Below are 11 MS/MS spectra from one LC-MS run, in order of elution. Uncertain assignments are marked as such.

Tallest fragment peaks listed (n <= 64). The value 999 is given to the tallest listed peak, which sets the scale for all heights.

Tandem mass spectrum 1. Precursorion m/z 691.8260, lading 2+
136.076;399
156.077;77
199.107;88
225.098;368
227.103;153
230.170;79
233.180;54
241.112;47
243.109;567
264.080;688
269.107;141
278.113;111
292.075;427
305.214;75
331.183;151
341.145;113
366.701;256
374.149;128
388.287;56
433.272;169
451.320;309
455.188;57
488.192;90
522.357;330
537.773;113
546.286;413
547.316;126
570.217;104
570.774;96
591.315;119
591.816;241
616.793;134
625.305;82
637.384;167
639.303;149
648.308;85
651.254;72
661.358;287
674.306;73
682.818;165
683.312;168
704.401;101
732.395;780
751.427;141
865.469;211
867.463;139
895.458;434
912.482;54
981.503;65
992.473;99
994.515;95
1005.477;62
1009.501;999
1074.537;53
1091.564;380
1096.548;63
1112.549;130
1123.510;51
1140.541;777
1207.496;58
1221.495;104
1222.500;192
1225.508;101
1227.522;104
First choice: (tmtpro)-QNNAYNMHS
Probability correct: 0.99
Modifications: a TMTpro tag on the N-terminus | Calculated monoisotopic mass: 1381.6369 Da | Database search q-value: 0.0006 | Order not shown by the fragments: none
Peak labels:
136.076;399 [imm(Y)]
156.077;77 [?]
199.107;88 [?]
225.098;368 [y_2-H2O]
227.103;153 [?]
230.170;79 [?]
233.180;54 [?]
241.112;47 [MH-CO internal]
243.109;567 [y_2]
264.080;688 [?]
269.107;141 [MH internal]
278.113;111 [YN internal]
292.075;427 [?]
305.214;75 [whole tag]
331.183;151 [?]
341.145;113 [?]
366.701;256 [?]
374.149;128 [y_3]
388.287;56 [?]
433.272;169 [b_1]
451.320;309 [?]
455.188;57 [?]
488.192;90 [y_4]
522.357;330 [?]
537.773;113 [?]
546.286;413 [?]
547.316;126 [b_2]
570.217;104 [?]
570.774;96 [?]
591.315;119 [?]
591.816;241 [?]
616.793;134 [?]
625.305;82 [?]
637.384;167 [?]
639.303;149 [b_8(2+)]
648.308;85 [?]
651.254;72 [y_5]
661.358;287 [b_3]
674.306;73 [?]
682.818;165 [p-H2O(2+)]
683.312;168 [p-NH3(2+)]
704.401;101 [a_4]
732.395;780 [b_4]
751.427;141 [?]
865.469;211 [?]
867.463;139 [a_5]
895.458;434 [b_5]
912.482;54 [?]
981.503;65 [a_6]
992.473;99 [b_6-NH3]
994.515;95 [?]
1005.477;62 [?]
1009.501;999 [b_6]
1074.537;53 [?]
1091.564;380 [?]
1096.548;63 [?]
1112.549;130 [a_7]
1123.510;51 [b_7-NH3]
1140.541;777 [b_7]
1207.496;58 [?]
1221.495;104 [?]
1222.500;192 [?]
1225.508;101 [?]
1227.522;104 [?]

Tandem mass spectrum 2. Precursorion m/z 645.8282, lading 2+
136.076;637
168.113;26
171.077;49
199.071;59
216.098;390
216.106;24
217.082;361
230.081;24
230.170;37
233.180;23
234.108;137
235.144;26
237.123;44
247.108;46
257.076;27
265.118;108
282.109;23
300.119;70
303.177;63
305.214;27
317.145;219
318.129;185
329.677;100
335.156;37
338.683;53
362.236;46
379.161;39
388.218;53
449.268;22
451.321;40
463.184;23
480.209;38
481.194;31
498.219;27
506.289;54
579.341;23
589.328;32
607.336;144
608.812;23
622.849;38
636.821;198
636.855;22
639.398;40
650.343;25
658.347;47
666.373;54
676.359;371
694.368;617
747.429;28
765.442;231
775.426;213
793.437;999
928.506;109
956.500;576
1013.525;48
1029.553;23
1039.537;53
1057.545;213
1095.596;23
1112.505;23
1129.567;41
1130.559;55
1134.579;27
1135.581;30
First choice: (tmtpro)-GSGTSVYTNT
Probability correct: 0.99
Modifications: a TMTpro tag on the N-terminus | Calculated monoisotopic mass: 1289.6424 Da | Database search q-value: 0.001 | Order not shown by the fragments: N9-T10
Peak labels:
136.076;637 [imm(Y)]
168.113;26 [?]
171.077;49 [?]
199.071;59 [?]
216.098;390 [y_2-H2O]
216.106;24 [?]
217.082;361 [y_2-NH3]
230.081;24 [?]
230.170;37 [?]
233.180;23 [?]
234.108;137 [y_2]
235.144;26 [?]
237.123;44 [YT-CO internal]
247.108;46 [YT-H2O internal]
257.076;27 [?]
265.118;108 [YT internal]
282.109;23 [?]
300.119;70 [?]
303.177;63 [?]
305.214;27 [whole tag]
317.145;219 [y_3-H2O]
318.129;185 [y_3-NH3]
329.677;100 [?]
335.156;37 [y_3]
338.683;53 [?]
362.236;46 [b_1]
379.161;39 [YTN internal]
388.218;53 [?]
449.268;22 [b_2]
451.321;40 [?]
463.184;23 [?]
480.209;38 [y_4-H2O]
481.194;31 [y_4-NH3]
498.219;27 [y_4]
506.289;54 [b_3]
579.341;23 [a_4]
589.328;32 [b_4-H2O]
607.336;144 [b_4]
608.812;23 [?]
622.849;38 [?]
636.821;198 [p-H2O(2+)]
636.855;22 [?]
639.398;40 [?]
650.343;25 [?]
658.347;47 [?]
666.373;54 [a_5]
676.359;371 [b_5-H2O]
694.368;617 [b_5]
747.429;28 [?]
765.442;231 [a_6]
775.426;213 [b_6-H2O]
793.437;999 [b_6]
928.506;109 [a_7]
956.500;576 [b_7]
1013.525;48 [?]
1029.553;23 [a_8]
1039.537;53 [b_8-H2O]
1057.545;213 [b_8]
1095.596;23 [?]
1112.505;23 [?]
1129.567;41 [?]
1130.559;55 [?]
1134.579;27 [?]
1135.581;30 [?]

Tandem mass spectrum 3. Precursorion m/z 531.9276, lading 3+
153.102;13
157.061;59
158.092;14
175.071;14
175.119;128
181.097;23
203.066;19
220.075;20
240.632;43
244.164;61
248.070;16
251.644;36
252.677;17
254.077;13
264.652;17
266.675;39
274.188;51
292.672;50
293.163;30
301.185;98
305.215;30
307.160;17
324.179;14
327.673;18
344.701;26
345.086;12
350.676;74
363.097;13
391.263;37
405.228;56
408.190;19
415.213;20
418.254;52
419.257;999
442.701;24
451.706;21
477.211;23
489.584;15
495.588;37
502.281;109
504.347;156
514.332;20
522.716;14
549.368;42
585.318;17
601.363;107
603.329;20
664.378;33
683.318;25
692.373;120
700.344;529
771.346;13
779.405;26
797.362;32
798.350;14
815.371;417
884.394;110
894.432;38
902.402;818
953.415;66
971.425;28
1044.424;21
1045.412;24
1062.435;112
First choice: (tmtpro)-NLC(cam)SDDT(-h2o)PMVR
Probability correct: 0.50
Next best: (tmtpro)-NLC(cam)SDD(-h2o)TPMVR 0.40
Peak labels, taking the likeliest candidate:
153.102;13 [T(-h2o)P-CO internal]
157.061;59 [?]
158.092;14 [y_1-NH3]
175.071;14 [SD-CO internal]
175.119;128 [y_1]
181.097;23 [T(-h2o)P internal]
203.066;19 [SD internal]
220.075;20 [C(cam)S-CO internal]
240.632;43 [?]
244.164;61 [?]
248.070;16 [C(cam)S internal]
251.644;36 [y_4(2+)]
252.677;17 [?]
254.077;13 [?]
264.652;17 [?]
266.675;39 [?]
274.188;51 [y_2]
292.672;50 [?]
293.163;30 [y_5(2+)]
301.185;98 [?]
305.215;30 [whole tag]
307.160;17 [?]
324.179;14 [?]
327.673;18 [?]
344.701;26 [?]
345.086;12 [C(cam)SD-H2O internal]
350.676;74 [y_6(2+)]
363.097;13 [C(cam)SD internal]
391.263;37 [a_1]
405.228;56 [y_3]
408.190;19 [y_7(2+)]
415.213;20 [?]
418.254;52 [?]
419.257;999 [b_1]
442.701;24 [y_8-H2O(2+)]
451.706;21 [y_8(2+)]
477.211;23 [?]
489.584;15 [?]
495.588;37 [?]
502.281;109 [y_4]
504.347;156 [a_2]
514.332;20 [b_2-H2O]
522.716;14 [y_9-H2O(2+)]
549.368;42 [?]
585.318;17 [y_5]
601.363;107 [?]
603.329;20 [?]
664.378;33 [a_3]
683.318;25 [y_6-NH3]
692.373;120 [b_3]
700.344;529 [y_6]
771.346;13 [?]
779.405;26 [b_4]
797.362;32 [y_7-H2O]
798.350;14 [y_7-NH3]
815.371;417 [y_7]
884.394;110 [y_8-H2O]
894.432;38 [b_5]
902.402;818 [y_8]
953.415;66 [?]
971.425;28 [?]
1044.424;21 [y_9-H2O]
1045.412;24 [y_9-NH3]
1062.435;112 [y_9]

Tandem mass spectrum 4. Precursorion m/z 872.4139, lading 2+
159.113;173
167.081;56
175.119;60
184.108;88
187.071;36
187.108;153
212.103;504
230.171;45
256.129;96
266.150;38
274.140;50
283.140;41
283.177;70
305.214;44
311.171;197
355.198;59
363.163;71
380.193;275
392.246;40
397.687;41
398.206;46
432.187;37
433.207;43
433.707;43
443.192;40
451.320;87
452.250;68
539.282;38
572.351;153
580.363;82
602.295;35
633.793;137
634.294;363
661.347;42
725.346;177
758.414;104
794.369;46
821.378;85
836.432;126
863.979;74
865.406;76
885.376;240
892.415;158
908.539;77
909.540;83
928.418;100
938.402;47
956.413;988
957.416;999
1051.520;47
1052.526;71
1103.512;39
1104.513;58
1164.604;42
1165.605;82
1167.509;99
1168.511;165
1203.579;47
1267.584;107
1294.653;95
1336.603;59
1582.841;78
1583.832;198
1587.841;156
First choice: (tmtpro)-M(ox)SGEC(cam)APNVSVSVS
Probability correct: 0.80
Peak labels:
159.113;173 [?]
167.081;56 [?]
175.119;60 [?]
184.108;88 [?]
187.071;36 [?]
187.108;153 [y_2-H2O]
212.103;504 [?]
230.171;45 [?]
256.129;96 [?]
266.150;38 [?]
274.140;50 [y_3-H2O]
283.140;41 [APN internal]
283.177;70 [?]
305.214;44 [whole tag]
311.171;197 [PNV internal]
355.198;59 [?]
363.163;71 [?]
380.193;275 [?]
392.246;40 [?]
397.687;41 [?]
398.206;46 [PNVS internal]
432.187;37 [?]
433.207;43 [?]
433.707;43 [?]
443.192;40 [?]
451.320;87 [?]
452.250;68 [b_1]
539.282;38 [b_2]
572.351;153 [?]
580.363;82 [?]
602.295;35 [?]
633.793;137 [?]
634.294;363 [?]
661.347;42 [b_4-CH4SO]
725.346;177 [b_4]
758.414;104 [?]
794.369;46 [?]
821.378;85 [b_5-CH4SO]
836.432;126 [?]
863.979;74 [?]
865.406;76 [?]
885.376;240 [b_5]
892.415;158 [b_6-CH4SO]
908.539;77 [?]
909.540;83 [?]
928.418;100 [a_6]
938.402;47 [b_6-H2O]
956.413;988 [b_6]
957.416;999 [b_6+i]
1051.520;47 [?]
1052.526;71 [?]
1103.512;39 [b_8-CH4SO]
1104.513;58 [?]
1164.604;42 [?]
1165.605;82 [?]
1167.509;99 [b_8]
1168.511;165 [?]
1203.579;47 [?]
1267.584;107 [?]
1294.653;95 [?]
1336.603;59 [?]
1582.841;78 [?]
1583.832;198 [?]
1587.841;156 [?]

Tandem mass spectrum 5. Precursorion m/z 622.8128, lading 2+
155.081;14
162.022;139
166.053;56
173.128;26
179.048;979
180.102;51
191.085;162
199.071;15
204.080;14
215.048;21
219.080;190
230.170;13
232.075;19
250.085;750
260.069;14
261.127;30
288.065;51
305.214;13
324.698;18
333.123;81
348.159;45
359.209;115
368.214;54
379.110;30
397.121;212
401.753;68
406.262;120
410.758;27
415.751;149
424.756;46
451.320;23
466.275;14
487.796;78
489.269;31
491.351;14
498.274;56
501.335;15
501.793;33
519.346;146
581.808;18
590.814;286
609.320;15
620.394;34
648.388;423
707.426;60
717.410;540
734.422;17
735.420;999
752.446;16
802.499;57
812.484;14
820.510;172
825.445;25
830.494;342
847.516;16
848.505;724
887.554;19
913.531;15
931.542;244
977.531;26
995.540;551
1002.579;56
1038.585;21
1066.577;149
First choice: (tmtpro)-TLESIM(ox)AC(cam)
Probability correct: 0.99
Modifications: a TMTpro tag on the N-terminus, oxidation on M6 and carbamidomethylation on C8 | Calculated monoisotopic mass: 1243.6113 Da | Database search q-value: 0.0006 | Order not shown by the fragments: none
Peak labels:
155.081;14 [?]
162.022;139 [?]
166.053;56 [?]
173.128;26 [?]
179.048;979 [y_1]
180.102;51 [?]
191.085;162 [M(ox)A-CO internal]
199.071;15 [?]
204.080;14 [?]
215.048;21 [?]
219.080;190 [M(ox)A internal]
230.170;13 [?]
232.075;19 [y_2-H2O]
250.085;750 [y_2]
260.069;14 [?]
261.127;30 [IM(ox) internal]
288.065;51 [?]
305.214;13 [whole tag]
324.698;18 [?]
333.123;81 [y_3-CH4SO]
348.159;45 [SIM(ox) internal]
359.209;115 [?]
368.214;54 [?]
379.110;30 [y_3-H2O]
397.121;212 [y_3]
401.753;68 [?]
406.262;120 [b_1]
410.758;27 [?]
415.751;149 [?]
424.756;46 [?]
451.320;23 [?]
466.275;14 [?]
487.796;78 [?]
489.269;31 [?]
491.351;14 [a_2]
498.274;56 [?]
501.335;15 [b_2-H2O]
501.793;33 [?]
519.346;146 [b_2]
581.808;18 [?]
590.814;286 [p-CH4SO(2+)]
609.320;15 [?]
620.394;34 [a_3]
648.388;423 [b_3]
707.426;60 [a_4]
717.410;540 [b_4-H2O]
734.422;17 [?]
735.420;999 [b_4]
752.446;16 [?]
802.499;57 [?]
812.484;14 [?]
820.510;172 [a_5]
825.445;25 [?]
830.494;342 [b_5-H2O]
847.516;16 [?]
848.505;724 [b_5]
887.554;19 [?]
913.531;15 [?]
931.542;244 [b_6-CH4SO]
977.531;26 [b_6-H2O]
995.540;551 [b_6]
1002.579;56 [b_7-CH4SO]
1038.585;21 [a_7]
1066.577;149 [b_7]

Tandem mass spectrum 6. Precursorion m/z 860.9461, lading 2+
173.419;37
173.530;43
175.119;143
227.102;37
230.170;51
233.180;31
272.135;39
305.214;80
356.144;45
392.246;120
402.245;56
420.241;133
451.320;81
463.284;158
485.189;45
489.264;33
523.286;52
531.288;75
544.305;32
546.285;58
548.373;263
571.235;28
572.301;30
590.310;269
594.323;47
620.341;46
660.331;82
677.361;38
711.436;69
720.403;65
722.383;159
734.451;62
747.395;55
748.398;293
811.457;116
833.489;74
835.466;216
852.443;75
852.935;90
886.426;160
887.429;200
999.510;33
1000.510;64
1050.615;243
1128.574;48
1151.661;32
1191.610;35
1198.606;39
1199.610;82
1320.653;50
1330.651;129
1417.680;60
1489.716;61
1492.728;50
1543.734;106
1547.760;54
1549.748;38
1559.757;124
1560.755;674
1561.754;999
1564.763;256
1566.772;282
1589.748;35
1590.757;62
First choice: (tmtpro)-SMAQLPEEELNR
Probability correct: 0.99
Modifications: a TMTpro tag on the N-terminus | Calculated monoisotopic mass: 1719.8786 Da | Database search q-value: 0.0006 | Order not shown by the fragments: P6-E7, L10-N11
Peak labels:
173.419;37 [?]
173.530;43 [?]
175.119;143 [y_1]
227.102;37 [?]
230.170;51 [?]
233.180;31 [?]
272.135;39 [y_2-NH3]
305.214;80 [whole tag]
356.144;45 [?]
392.246;120 [b_1]
402.245;56 [y_3]
420.241;133 [?]
451.320;81 [?]
463.284;158 [?]
485.189;45 [?]
489.264;33 [?]
523.286;52 [b_2]
531.288;75 [y_4]
544.305;32 [?]
546.285;58 [?]
548.373;263 [?]
571.235;28 [?]
572.301;30 [?]
590.310;269 [?]
594.323;47 [b_3]
620.341;46 [?]
660.331;82 [y_5]
677.361;38 [?]
711.436;69 [?]
720.403;65 [?]
722.383;159 [b_4]
734.451;62 [?]
747.395;55 [?]
748.398;293 [?]
811.457;116 [?]
833.489;74 [?]
835.466;216 [b_5]
852.443;75 [?]
852.935;90 [?]
886.426;160 [y_7]
887.429;200 [?]
999.510;33 [y_8]
1000.510;64 [?]
1050.615;243 [?]
1128.574;48 [?]
1151.661;32 [?]
1191.610;35 [?]
1198.606;39 [y_10]
1199.610;82 [?]
1320.653;50 [?]
1330.651;129 [?]
1417.680;60 [?]
1489.716;61 [?]
1492.728;50 [?]
1543.734;106 [?]
1547.760;54 [?]
1549.748;38 [?]
1559.757;124 [?]
1560.755;674 [?]
1561.754;999 [?]
1564.763;256 [?]
1566.772;282 [?]
1589.748;35 [?]
1590.757;62 [?]

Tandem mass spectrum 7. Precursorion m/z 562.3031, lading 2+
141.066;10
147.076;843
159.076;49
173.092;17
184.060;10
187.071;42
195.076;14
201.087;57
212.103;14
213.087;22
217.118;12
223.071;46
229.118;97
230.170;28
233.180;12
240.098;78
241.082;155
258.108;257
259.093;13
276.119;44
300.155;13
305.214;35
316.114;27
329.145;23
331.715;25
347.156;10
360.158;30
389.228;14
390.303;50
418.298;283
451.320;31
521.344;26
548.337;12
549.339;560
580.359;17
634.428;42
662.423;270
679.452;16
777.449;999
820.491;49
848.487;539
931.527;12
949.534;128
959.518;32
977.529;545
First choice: (tmtpro)-LMIDAEQ
Probability correct: 0.99
Modifications: a TMTpro tag on the N-terminus | Calculated monoisotopic mass: 1122.5916 Da | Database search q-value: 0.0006 | Order not shown by the fragments: none
Peak labels:
141.066;10 [?]
147.076;843 [y_1]
159.076;49 [DA-CO internal]
173.092;17 [AE-CO internal]
184.060;10 [?]
187.071;42 [DA internal]
195.076;14 [?]
201.087;57 [AE internal]
212.103;14 [?]
213.087;22 [?]
217.118;12 [?]
223.071;46 [?]
229.118;97 [ID internal]
230.170;28 [?]
233.180;12 [?]
240.098;78 [?]
241.082;155 [?]
258.108;257 [y_2-H2O]
259.093;13 [y_2-NH3]
276.119;44 [y_2]
300.155;13 [IDA internal]
305.214;35 [whole tag]
316.114;27 [DAE internal]
329.145;23 [y_3-H2O]
331.715;25 [?]
347.156;10 [y_3]
360.158;30 [MID internal]
389.228;14 [?]
390.303;50 [a_1]
418.298;283 [b_1]
451.320;31 [?]
521.344;26 [a_2]
548.337;12 [?]
549.339;560 [b_2]
580.359;17 [?]
634.428;42 [a_3]
662.423;270 [b_3]
679.452;16 [?]
777.449;999 [b_4]
820.491;49 [a_5]
848.487;539 [b_5]
931.527;12 [?]
949.534;128 [a_6]
959.518;32 [b_6-H2O]
977.529;545 [b_6]

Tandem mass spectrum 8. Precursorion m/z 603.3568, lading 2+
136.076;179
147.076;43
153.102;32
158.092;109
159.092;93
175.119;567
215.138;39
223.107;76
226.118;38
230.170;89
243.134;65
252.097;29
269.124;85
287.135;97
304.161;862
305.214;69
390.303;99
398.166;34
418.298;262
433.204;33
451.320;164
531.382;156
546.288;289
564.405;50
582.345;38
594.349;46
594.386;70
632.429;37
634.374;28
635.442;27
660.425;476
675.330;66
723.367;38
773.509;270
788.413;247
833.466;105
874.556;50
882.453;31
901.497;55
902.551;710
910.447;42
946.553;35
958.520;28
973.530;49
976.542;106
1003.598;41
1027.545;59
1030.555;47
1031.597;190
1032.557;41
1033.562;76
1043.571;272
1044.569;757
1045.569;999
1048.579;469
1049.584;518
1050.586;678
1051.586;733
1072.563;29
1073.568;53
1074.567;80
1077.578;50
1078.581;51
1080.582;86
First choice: (tmtpro)-ILELEER
Probability correct: 0.50
Next best: (tmtpro)-LLELEER 0.50
Peak labels, taking the likeliest candidate:
136.076;179 [?]
147.076;43 [?]
153.102;32 [?]
158.092;109 [y_1-NH3]
159.092;93 [?]
175.119;567 [y_1]
215.138;39 [?]
223.107;76 [?]
226.118;38 [?]
230.170;89 [?]
243.134;65 [?]
252.097;29 [?]
269.124;85 [?]
287.135;97 [y_2-NH3]
304.161;862 [y_2]
305.214;69 [whole tag]
390.303;99 [a_1]
398.166;34 [?]
418.298;262 [b_1]
433.204;33 [y_3]
451.320;164 [?]
531.382;156 [b_2]
546.288;289 [y_4]
564.405;50 [?]
582.345;38 [?]
594.349;46 [p-H2O(2+)]
594.386;70 [?]
632.429;37 [a_3]
634.374;28 [?]
635.442;27 [?]
660.425;476 [b_3]
675.330;66 [y_5]
723.367;38 [?]
773.509;270 [b_4]
788.413;247 [y_6]
833.466;105 [?]
874.556;50 [a_5]
882.453;31 [?]
901.497;55 [?]
902.551;710 [b_5]
910.447;42 [?]
946.553;35 [?]
958.520;28 [?]
973.530;49 [?]
976.542;106 [?]
1003.598;41 [a_6]
1027.545;59 [?]
1030.555;47 [?]
1031.597;190 [b_6]
1032.557;41 [?]
1033.562;76 [?]
1043.571;272 [?]
1044.569;757 [?]
1045.569;999 [?]
1048.579;469 [?]
1049.584;518 [?]
1050.586;678 [?]
1051.586;733 [?]
1072.563;29 [?]
1073.568;53 [?]
1074.567;80 [?]
1077.578;50 [?]
1078.581;51 [?]
1080.582;86 [?]

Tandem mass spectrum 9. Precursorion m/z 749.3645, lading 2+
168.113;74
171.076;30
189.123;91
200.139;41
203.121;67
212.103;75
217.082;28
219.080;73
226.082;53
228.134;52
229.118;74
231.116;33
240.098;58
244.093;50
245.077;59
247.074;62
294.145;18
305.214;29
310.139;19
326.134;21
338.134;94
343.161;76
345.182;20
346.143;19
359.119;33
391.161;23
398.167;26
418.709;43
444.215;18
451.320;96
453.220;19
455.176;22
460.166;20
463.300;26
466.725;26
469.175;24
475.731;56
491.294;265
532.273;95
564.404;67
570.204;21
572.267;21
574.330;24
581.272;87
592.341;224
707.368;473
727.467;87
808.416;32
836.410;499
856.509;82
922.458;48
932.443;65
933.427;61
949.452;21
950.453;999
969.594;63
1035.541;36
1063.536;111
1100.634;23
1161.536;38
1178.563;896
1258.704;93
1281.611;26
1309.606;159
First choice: (tmtpro)-WTDENIDMVA
Probability correct: 0.99
Modifications: a TMTpro tag on the N-terminus | Calculated monoisotopic mass: 1496.7142 Da | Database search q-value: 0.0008 | Order not shown by the fragments: V9-A10
Peak labels:
168.113;74 [?]
171.076;30 [?]
189.123;91 [y_2]
200.139;41 [NI-CO internal]
203.121;67 [MV-CO internal]
212.103;75 [?]
217.082;28 [TD internal]
219.080;73 [DM-CO internal]
226.082;53 [EN-H2O internal]
228.134;52 [NI internal]
229.118;74 [ID internal]
231.116;33 [MV internal]
240.098;58 [?]
244.093;50 [EN internal]
245.077;59 [DE internal]
247.074;62 [DM internal]
294.145;18 [?]
305.214;29 [whole tag]
310.139;19 [?]
326.134;21 [?]
338.134;94 [?]
343.161;76 [NID internal]
345.182;20 [?]
346.143;19 [DMV internal]
359.119;33 [DEN internal]
391.161;23 [?]
398.167;26 [?]
418.709;43 [?]
444.215;18 [?]
451.320;96 [?]
453.220;19 [?]
455.176;22 [?]
460.166;20 [TDEN internal]
463.300;26 [a_1]
466.725;26 [?]
469.175;24 [?]
475.731;56 [?]
491.294;265 [b_1]
532.273;95 [?]
564.404;67 [?]
570.204;21 [?]
572.267;21 [?]
574.330;24 [b_2-H2O]
581.272;87 [?]
592.341;224 [b_2]
707.368;473 [b_3]
727.467;87 [?]
808.416;32 [a_4]
836.410;499 [b_4]
856.509;82 [?]
922.458;48 [a_5]
932.443;65 [b_5-H2O]
933.427;61 [b_5-NH3]
949.452;21 [?]
950.453;999 [b_5]
969.594;63 [?]
1035.541;36 [a_6]
1063.536;111 [b_6]
1100.634;23 [?]
1161.536;38 [b_7-NH3]
1178.563;896 [b_7]
1258.704;93 [?]
1281.611;26 [a_8]
1309.606;159 [b_8]

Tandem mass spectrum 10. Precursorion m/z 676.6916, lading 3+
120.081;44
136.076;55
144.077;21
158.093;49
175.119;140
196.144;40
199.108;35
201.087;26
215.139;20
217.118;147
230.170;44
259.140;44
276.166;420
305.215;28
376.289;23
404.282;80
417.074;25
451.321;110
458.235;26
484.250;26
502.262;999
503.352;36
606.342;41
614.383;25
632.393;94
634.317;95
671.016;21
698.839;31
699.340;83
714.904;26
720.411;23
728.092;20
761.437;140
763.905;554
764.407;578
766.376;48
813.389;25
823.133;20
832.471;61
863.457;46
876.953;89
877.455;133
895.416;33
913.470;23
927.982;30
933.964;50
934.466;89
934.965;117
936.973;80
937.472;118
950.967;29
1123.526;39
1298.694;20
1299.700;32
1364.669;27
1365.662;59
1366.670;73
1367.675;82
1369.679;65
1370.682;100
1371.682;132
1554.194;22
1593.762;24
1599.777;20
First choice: no reliable match

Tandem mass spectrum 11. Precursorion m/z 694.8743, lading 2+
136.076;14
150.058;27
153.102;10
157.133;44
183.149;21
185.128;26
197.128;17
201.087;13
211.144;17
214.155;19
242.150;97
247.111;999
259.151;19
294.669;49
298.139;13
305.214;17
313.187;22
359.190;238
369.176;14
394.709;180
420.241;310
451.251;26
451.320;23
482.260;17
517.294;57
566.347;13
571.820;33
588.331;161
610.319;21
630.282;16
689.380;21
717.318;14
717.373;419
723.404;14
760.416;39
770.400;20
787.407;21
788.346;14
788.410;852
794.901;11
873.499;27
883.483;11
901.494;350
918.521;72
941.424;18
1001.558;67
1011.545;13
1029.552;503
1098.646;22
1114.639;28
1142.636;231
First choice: (tmtpro)-DPAEALQLPM
Probability correct: 0.99
Modifications: a TMTpro tag on the N-terminus | Calculated monoisotopic mass: 1387.7342 Da | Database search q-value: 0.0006 | Order not shown by the fragments: none
Peak labels:
136.076;14 [?]
150.058;27 [y_1]
153.102;10 [?]
157.133;44 [AL-CO internal]
183.149;21 [LP-CO internal]
185.128;26 [AL internal]
197.128;17 [?]
201.087;13 [AE internal]
211.144;17 [LP internal]
214.155;19 [LQ-CO internal]
242.150;97 [LQ internal]
247.111;999 [y_2]
259.151;19 [?]
294.669;49 [?]
298.139;13 [PAE internal]
305.214;17 [whole tag]
313.187;22 [ALQ internal]
359.190;238 [?]
369.176;14 [PAEA internal]
394.709;180 [?]
420.241;310 [b_1]
451.251;26 [?]
451.320;23 [?]
482.260;17 [PAEAL internal]
517.294;57 [b_2]
566.347;13 [?]
571.820;33 [?]
588.331;161 [b_3]
610.319;21 [PAEALQ internal]
630.282;16 [?]
689.380;21 [a_4]
717.318;14 [?]
717.373;419 [b_4]
723.404;14 [?]
760.416;39 [a_5]
770.400;20 [b_5-H2O]
787.407;21 [?]
788.346;14 [?]
788.410;852 [b_5]
794.901;11 [?]
873.499;27 [a_6]
883.483;11 [b_6-H2O]
901.494;350 [b_6]
918.521;72 [?]
941.424;18 [?]
1001.558;67 [a_7]
1011.545;13 [b_7-H2O]
1029.552;503 [b_7]
1098.646;22 [?]
1114.639;28 [a_8]
1142.636;231 [b_8]

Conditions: Sample origin: Mus musculus. Sample conditions: extract: streptavidin-enriched biotinylated proteins; fraction: fraction 3. enzyme=trypsin. Peptide fragmentation: HCD.